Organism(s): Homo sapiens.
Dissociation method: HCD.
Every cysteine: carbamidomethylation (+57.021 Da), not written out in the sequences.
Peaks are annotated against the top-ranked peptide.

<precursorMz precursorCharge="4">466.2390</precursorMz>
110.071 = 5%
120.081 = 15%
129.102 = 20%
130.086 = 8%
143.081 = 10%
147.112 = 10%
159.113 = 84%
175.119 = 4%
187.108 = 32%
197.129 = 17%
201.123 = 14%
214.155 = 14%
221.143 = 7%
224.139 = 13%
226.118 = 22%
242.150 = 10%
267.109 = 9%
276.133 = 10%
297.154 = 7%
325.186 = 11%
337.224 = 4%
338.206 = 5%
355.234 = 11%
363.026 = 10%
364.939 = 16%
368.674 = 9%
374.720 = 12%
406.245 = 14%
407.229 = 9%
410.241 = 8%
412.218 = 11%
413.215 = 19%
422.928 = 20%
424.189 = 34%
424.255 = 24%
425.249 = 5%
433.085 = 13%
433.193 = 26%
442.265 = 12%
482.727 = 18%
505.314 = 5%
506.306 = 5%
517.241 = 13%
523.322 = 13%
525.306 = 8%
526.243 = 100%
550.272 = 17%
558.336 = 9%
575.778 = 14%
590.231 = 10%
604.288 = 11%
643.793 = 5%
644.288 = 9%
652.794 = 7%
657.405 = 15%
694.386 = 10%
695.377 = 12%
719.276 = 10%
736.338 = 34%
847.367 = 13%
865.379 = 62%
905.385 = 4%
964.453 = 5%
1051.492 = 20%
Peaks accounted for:
147.112: y1
413.215: y3
550.272: y4
736.338: y6
368.674: y6(2+)
865.379: y7
433.193: y7(2+)
964.453: y8
482.727: y8(2+)
526.243: y9(2+)
575.778: y10(2+)
604.288: y11(2+)
242.150: b2
355.234: b3
442.265: b4
129.102: y1-H2O
130.086: y1-NH3
847.367: y7-H2O
424.189: y7-H2O(2+)
517.241: y9-H2O(2+)
652.794: y12-NH3(2+)
224.139: b2-H2O
337.224: b3-H2O
338.206: b3-NH3
424.255: b4-H2O
523.322: b5-H2O
694.386: b7-H2O
695.377: b7-NH3
214.155: a2
159.113: int(SV-CO)
187.108: int(SV)
201.123: int(LS)
267.109: int(EH)
110.071: imm H
Top hit: QLLSVNGVSVEGEHHEK, very strong
PTMs: none | Calculated mass: 1860.9330 Da | Precursor error: -3.3 ppm | Precursor neutral mass: 1860.927 Da | Order not shown by the fragments: Q1-L2, V5-N6, G12-E13, H15-E16